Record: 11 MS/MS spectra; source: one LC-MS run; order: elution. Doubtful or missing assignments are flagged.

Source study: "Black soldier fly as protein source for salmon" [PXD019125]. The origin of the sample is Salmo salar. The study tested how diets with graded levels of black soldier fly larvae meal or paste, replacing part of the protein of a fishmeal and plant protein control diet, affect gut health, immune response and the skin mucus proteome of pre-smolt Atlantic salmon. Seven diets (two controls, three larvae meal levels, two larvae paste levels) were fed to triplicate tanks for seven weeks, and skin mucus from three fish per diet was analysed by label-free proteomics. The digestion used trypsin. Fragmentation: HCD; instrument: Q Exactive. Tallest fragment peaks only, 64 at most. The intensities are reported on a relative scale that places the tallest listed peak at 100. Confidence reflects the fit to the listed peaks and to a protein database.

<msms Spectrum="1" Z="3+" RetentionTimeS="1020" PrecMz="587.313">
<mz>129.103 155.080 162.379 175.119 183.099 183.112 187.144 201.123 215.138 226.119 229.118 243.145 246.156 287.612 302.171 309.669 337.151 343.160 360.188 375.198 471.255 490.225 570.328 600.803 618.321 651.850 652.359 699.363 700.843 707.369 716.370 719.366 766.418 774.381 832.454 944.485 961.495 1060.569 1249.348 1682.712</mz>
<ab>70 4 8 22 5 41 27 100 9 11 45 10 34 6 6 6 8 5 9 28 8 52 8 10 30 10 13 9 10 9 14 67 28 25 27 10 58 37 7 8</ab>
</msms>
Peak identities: 175.12 = y1 | 187.14 = int(IT-CO) | 201.12 = a2 | 215.14 = int(IT) | 229.12 = b2 | 243.15 = int(NK) | 246.16 = y2 | 343.16 = int(VEN) | 360.19 = y6^2+ | 375.20 = y3 | 471.26 = int(VENK) | 490.23 = y4 | 618.32 = y5 | 651.85 = y11^2+ | 699.36 = b6 | 707.37 = y12-H2O^2+ | 716.37 = y12^2+ | 719.37 = y6 | 832.45 = y7 | 961.50 = y8 | 1060.57 = y9
Peptide: EVVENKVEITKDEAR at M+1 (0.99)
PTMs: none
Theoretical neutral mass: 1757.9159 Da
Bond coverage: 12 of 14
Observed mass: 1758.917 Da (M+1 peak)

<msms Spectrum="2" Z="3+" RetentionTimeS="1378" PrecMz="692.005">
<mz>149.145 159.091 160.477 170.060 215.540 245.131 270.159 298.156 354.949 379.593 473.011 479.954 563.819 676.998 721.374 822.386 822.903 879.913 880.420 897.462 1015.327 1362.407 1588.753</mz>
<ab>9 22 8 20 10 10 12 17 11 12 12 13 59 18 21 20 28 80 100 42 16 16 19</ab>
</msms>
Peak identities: 159.09 = immonium W | 298.16 = b2-NH3 | 563.82 = y10^2+ | 721.37 = y13^2+ | 879.91 = y16^2+ | 880.42 = y16^2+ isotope | 897.46 = y8-NH3
Peptide: WKDSDEADLVPAREANTR at M+1 (0.60)
Observed mass: 2072.993 Da (M+1 peak)

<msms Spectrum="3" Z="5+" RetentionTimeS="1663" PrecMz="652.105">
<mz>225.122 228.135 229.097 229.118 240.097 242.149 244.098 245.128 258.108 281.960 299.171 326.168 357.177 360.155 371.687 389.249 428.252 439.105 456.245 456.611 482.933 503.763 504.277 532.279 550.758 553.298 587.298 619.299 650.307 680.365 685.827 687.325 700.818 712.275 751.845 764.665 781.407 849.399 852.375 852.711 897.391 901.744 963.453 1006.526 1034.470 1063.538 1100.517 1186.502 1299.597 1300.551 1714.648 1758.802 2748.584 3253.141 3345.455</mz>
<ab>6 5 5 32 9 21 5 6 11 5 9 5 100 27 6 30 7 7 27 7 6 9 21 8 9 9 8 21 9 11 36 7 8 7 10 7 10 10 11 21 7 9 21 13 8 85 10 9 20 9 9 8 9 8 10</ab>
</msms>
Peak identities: 228.14 = int(QV) | 229.12 = b2 | 240.10 = int(EQ-H2O) | 245.13 = int(PF) | 258.11 = int(EQ) | 357.18 = b3 | 360.16 = int(PFD) | 389.25 = y4 | 428.25 = a4 | 456.25 = b4 | 504.28 = y5 | 550.76 = y10^2+ | 553.30 = b5 | 619.30 = y6 | 650.31 = y12^2+ | 685.83 = y13^2+ | 852.38 = y24^3+ | 852.71 = y24^3+ isotope | 963.45 = y9 | 1034.47 = y19^2+ | 1100.52 = y10 | 1299.60 = y12
Peptide: VEQVPFDASTLHSNNNMAAQHNMVDDGKGK at M+2 (0.85)
PTMs: none
Theoretical neutral mass: 3253.4881 Da
Bond coverage: 13 of 29
Protein: Macrophage-capping protein (LOC106598932, A0A1S3QZ97)
Observed mass: 3255.489 Da (M+2 peak)

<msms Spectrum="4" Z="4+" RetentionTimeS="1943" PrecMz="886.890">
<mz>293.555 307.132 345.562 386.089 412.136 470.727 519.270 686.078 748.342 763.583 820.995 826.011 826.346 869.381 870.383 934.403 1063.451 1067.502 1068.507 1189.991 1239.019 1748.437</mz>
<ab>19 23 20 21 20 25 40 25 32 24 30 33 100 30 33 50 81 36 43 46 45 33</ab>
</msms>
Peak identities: 519.27 = y4 | 748.34 = y7 | 826.01 = y21^3+ | 826.35 = y21^3+ isotope | 869.38 = b8 | 870.38 = b22^3+ | 934.40 = y9 | 1063.45 = y10 | 1067.50 = b10 | 1068.51 = b10 isotope | 1189.99 = y20^2+
Peptide: GPFAQC[Carbamidomethyl]HAVVPPQEHFEEC[Carbamidomethyl]MKEGEGGDALC[Carbamidomethyl]R at M+2 (0.60)
Observed mass: 3543.531 Da (M+2 peak)

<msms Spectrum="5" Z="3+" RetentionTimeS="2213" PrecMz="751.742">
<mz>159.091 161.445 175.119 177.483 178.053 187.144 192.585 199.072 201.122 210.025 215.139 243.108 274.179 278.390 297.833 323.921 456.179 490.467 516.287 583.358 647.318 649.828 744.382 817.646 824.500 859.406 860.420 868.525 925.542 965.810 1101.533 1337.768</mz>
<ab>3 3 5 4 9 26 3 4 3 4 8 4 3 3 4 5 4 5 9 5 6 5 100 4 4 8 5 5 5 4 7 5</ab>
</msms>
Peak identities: 175.12 = y1 | 187.14 = a2 | 215.14 = b2 | 243.11 = int(QN) | 516.29 = y5 | 647.32 = y6 | 744.38 = y7 | 859.41 = y8 | 868.53 = b8
Peptide: TILQNKVAIGINQDPMGVQGR at M+1 (0.75) or TILQNKVAIGIN[Deamidated]QDPMGVQGR (0.10)
Protein: Alpha-galactosidase (NAGAB, C0HAA7)
Observed mass: 2252.204 Da (M+1 peak)

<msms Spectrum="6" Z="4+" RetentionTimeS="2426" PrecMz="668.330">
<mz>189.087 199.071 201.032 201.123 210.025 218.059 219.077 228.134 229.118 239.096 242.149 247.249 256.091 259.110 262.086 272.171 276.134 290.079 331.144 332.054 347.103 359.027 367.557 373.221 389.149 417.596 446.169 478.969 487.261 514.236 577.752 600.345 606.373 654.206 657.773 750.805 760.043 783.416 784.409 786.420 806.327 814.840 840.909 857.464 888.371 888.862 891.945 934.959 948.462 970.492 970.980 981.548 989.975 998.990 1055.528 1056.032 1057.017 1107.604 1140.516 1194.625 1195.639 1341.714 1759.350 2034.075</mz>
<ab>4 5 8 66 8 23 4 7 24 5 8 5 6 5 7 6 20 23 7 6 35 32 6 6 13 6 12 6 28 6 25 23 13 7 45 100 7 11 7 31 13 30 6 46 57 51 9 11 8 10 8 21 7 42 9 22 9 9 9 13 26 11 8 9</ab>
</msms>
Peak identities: 242.15 = int(IGA) | 272.17 = y2 | 331.14 = b3 | 347.10 = int(GC[Carbamidomethyl]E) | 373.22 = y3 | 389.15 = int(C[Carbamidomethyl]EV) | 446.17 = int(GC[Carbamidomethyl]EV) | 487.26 = y4 | 600.35 = y5 | 783.42 = y13^2+ | 786.42 = y6 | 840.91 = y14^2+ | 857.46 = y7 | 934.96 = y16^2+ | 970.49 = y17^2+ | 989.98 = y18-H2O^2+ | 998.99 = y18^2+ | 1055.53 = y19^2+ | 1056.03 = y19^2+ isotope | 1107.60 = y9 | 1194.63 = y10 | 1195.64 = y10 isotope | 1341.71 = y11
Peptide: IGC[Carbamidomethyl]EVIGASTDSHFSHLAWINTPR at M+2 (0.99)
PTMs: carbamidomethylation on C3
Theoretical neutral mass: 2667.2864 Da
Bond coverage: 16 of 23
Protein: Peroxiredoxin-1 (PRDX1, B5X7X7)
Observed mass: 2669.291 Da (M+2 peak)

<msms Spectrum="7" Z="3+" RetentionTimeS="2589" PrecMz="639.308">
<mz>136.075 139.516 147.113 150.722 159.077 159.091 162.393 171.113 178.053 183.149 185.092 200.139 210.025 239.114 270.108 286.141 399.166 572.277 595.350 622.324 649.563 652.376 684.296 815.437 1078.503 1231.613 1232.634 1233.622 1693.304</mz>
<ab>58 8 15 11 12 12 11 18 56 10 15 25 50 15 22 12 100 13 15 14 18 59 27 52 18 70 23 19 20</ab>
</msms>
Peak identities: 136.08 = immonium Y | 147.11 = y1 | 159.09 = immonium W | 171.11 = b2 | 185.09 = int(PS) | 239.11 = int(HT) | 270.11 = int(GDP) | 286.14 = b3 | 399.17 = int(DPW) | 595.35 = y5 | 652.38 = y6 | 684.30 = b6 | 815.44 = y7 | 1231.61 = y11
Peptide: IGDPWDPSTMYGPLHTK at M+1 (0.90)
PTMs: none
Theoretical neutral mass: 1913.8982 Da
Bond coverage: 7 of 16
Protein: Alpha-aminoadipic semialdehyde dehydrogenase (AL7A1, B5X0S9)
Observed mass: 1914.902 Da (M+1 peak)

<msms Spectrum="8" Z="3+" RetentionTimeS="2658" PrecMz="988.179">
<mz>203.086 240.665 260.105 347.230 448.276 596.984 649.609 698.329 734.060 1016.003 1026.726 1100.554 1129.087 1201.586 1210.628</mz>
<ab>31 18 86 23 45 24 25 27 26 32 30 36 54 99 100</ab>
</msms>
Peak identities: none
Peptide: no confident match
Observed mass: 2961.515 Da

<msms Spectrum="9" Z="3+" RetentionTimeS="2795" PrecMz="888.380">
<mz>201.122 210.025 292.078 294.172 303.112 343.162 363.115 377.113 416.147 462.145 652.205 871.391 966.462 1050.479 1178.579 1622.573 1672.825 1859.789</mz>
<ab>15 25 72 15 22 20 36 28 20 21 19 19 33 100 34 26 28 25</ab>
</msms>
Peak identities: 292.08 = b2 | 303.11 = int(C[Carbamidomethyl]AA) | 343.16 = int(AAEA) | 363.12 = b3 | 416.15 = b4-H2O | 1050.48 = y8 | 1178.58 = y9
Peptide: MC[Carbamidomethyl]AAEAAVSDDSFEKSMMVYYTR at M+1 (0.60)
Observed mass: 2662.118 Da (M+1 peak)

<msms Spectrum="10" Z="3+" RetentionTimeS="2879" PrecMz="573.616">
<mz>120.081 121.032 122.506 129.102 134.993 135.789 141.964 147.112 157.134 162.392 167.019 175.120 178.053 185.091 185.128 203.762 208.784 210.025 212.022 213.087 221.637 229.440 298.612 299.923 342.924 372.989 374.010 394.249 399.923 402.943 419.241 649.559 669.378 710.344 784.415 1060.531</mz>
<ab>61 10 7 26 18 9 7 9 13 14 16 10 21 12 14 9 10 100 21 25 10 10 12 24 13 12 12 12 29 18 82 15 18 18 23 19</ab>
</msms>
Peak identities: 120.08 = immonium F | 157.13 = a2 | 175.12 = y1 | 185.13 = b2 | 419.24 = y3 | 669.38 = y5 | 710.34 = y11^2+ | 784.42 = y6 | 1060.53 = y8
Peptide: IANPDFFEDLHPFR at M+1 (0.99)
PTMs: none
Theoretical neutral mass: 1716.8260 Da
Bond coverage: 7 of 13
Protein: Calnexin (LOC106604570, A0A1S3RSJ5)
Observed mass: 1717.826 Da (M+1 peak)

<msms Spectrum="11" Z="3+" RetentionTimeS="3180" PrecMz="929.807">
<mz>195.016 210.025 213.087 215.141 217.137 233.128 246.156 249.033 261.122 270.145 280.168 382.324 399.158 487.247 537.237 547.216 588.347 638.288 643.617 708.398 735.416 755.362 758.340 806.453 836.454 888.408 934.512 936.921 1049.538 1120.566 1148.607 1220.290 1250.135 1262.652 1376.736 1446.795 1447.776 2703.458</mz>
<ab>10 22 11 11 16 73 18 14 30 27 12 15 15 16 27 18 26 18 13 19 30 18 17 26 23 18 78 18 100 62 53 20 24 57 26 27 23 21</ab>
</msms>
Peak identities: 215.14 = int(TI) | 233.13 = int(PY-CO) | 246.16 = y2 | 261.12 = int(PY) | 270.15 = b3-H2O | 537.24 = int(PYFE) | 588.35 = y5 | 735.42 = y6 | 806.45 = y7 | 934.51 = y8 | 1049.54 = y9 | 1148.61 = y10 | 1250.14 = y22^2+ | 1262.65 = y11
Peptide: SSIPYFETSAKEAINVDQAFQTIAR at M+1 (0.90)
PTMs: none
Theoretical neutral mass: 2785.3923 Da
Bond coverage: 9 of 24
Protein: Ras-related protein Rab-7a (RAB7A, C0HBN0)
Observed mass: 2786.399 Da (M+1 peak)